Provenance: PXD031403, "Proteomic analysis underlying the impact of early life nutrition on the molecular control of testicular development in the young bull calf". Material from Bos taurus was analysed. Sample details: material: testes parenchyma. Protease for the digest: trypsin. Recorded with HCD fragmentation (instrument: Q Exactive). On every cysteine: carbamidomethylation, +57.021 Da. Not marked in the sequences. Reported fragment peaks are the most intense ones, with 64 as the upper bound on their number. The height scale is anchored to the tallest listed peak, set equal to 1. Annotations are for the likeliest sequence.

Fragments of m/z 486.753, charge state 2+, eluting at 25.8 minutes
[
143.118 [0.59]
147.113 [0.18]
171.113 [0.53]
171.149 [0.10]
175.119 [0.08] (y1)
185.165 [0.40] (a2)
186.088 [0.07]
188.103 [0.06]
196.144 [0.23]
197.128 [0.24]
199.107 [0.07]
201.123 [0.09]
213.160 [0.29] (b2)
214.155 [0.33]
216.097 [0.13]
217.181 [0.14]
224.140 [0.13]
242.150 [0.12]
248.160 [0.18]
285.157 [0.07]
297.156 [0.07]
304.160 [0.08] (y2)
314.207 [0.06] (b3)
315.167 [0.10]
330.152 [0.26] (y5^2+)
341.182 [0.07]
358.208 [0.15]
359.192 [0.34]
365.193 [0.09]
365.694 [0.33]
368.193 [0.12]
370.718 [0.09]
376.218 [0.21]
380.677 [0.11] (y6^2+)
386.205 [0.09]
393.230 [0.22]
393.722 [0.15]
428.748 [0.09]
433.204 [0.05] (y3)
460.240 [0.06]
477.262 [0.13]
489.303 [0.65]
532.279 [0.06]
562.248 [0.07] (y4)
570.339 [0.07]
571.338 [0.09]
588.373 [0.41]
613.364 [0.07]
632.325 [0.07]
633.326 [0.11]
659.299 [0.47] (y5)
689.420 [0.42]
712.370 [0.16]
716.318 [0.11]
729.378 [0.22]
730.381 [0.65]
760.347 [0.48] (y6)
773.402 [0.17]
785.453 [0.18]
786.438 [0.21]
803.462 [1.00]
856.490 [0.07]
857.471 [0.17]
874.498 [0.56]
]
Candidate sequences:
1. LVTPEEER (99%)
Formula: C41H69N11O16 | Share of listed intensity explained: 18% | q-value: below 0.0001 | Protein match: TP53-binding protein 1 (TP53BP1, E1BDS6)
Looks chimeric with: VANTVIQTK/2 at m/z 487.29, with y1 at 147.113; b2 at 171.113; y2 at 248.160; b3 at 285.157; y3 at 376.218; b4 at 386.205; y4 at 489.303; y5 at 588.373; y6 at 689.420; y7 at 803.462; y8 at 874.498